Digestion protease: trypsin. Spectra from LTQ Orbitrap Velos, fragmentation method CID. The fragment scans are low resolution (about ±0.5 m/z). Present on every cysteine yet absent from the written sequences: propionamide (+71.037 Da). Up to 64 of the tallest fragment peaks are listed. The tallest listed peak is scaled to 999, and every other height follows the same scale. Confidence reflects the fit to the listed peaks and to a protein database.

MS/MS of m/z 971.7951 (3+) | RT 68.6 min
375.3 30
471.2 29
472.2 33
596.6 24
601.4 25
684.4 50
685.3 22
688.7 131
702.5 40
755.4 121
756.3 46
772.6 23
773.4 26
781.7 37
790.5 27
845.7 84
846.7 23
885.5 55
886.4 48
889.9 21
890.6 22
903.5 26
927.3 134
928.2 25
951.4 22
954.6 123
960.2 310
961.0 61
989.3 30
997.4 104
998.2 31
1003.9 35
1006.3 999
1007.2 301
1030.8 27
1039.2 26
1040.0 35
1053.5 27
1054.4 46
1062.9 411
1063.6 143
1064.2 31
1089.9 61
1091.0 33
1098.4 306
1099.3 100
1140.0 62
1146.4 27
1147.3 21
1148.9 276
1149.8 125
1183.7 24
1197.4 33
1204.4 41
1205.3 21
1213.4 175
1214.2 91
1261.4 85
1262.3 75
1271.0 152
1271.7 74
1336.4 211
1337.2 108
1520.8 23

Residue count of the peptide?
It has 25 residues.

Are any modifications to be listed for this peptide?
Negative.

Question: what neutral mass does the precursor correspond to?
It comes to 2912.363 Da, via (m/z − 1.00728) × 3.

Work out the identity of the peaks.
y3 375.3; y11^2+ 688.7; y14^2+ 845.7; y15^2+ 927.3; y17^2+ 1006.3; y18^2+ 1062.9; y19^2+ 1098.4; y20^2+ 1148.9; y21^2+ 1213.4; y22^2+ 1271.0; y23^2+ 1336.4; b8 903.5; b9 960.2; b4-18 471.2; b22-18^2+ 1261.4; y17-18^2+ or y17-17^2+ 997.4; b9 isotope 961.0

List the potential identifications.
QNMDETALGTYQADAIWVYRPDLSR (prob. 99%)

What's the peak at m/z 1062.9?
The m/z 1062.9 peak is y18^2+, meaning the last 18 residues (LGTYQADAIWVYRPDLSR), charge 2+.

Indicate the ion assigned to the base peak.
That peak, m/z 1006.3, is y17^2+: the last 17 residues (GTYQADAIWVYRPDLSR), charge 2+.

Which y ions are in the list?
y3, y11, y14, y15, y17, y18, y19, y20, y21, y22 and y23.

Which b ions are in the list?
b8 and b9.